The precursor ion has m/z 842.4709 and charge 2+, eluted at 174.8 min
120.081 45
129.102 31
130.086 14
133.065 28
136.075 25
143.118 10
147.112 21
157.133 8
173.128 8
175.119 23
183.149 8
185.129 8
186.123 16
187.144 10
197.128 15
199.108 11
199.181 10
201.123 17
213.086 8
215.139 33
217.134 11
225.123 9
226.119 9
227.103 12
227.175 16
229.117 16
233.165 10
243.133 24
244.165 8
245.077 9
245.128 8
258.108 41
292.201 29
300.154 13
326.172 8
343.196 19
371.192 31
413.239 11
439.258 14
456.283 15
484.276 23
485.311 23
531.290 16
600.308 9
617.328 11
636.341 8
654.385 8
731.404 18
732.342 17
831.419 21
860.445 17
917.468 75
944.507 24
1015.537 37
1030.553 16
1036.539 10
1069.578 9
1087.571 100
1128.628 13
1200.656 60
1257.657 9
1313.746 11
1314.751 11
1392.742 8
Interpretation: AADLLLGLGETVGLGER
Confidence: 0.99
Modifications: none | Chemical formula: C73H126N20O25 | Matched intensity: 42% | Cleavages seen: 10 of 16 | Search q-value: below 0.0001 | Observed mass: 1682.927 Da | Stretches of unproven order: A1-D3, T11-V12, G13-E16
Labelled peaks:
y1: 175.119
b3: 258.108
internal ADL: 300.154
a4: 343.196
b4: 371.192
internal ADLL: 413.239
a5: 456.283
b5: 484.276
y5: 531.290
b7: 654.385
y7: 731.404
y8: 860.445
y9: 917.468
y10: 1030.553
y11: 1087.571
y12: 1200.656
y13: 1313.746
y13 13C: 1314.751
Further peaks fit a co-eluting peptide: ELADELALVDVVEDR (2+), giving b2 243.133, y5 617.328, y7 831.419, y8 944.507, y9 1015.537, y10 1128.628

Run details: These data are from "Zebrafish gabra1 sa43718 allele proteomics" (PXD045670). Derived from Danio rerio. Sample details: material: whole brain homogenate. Enzyme: trypsin. Spectra from Q Exactive.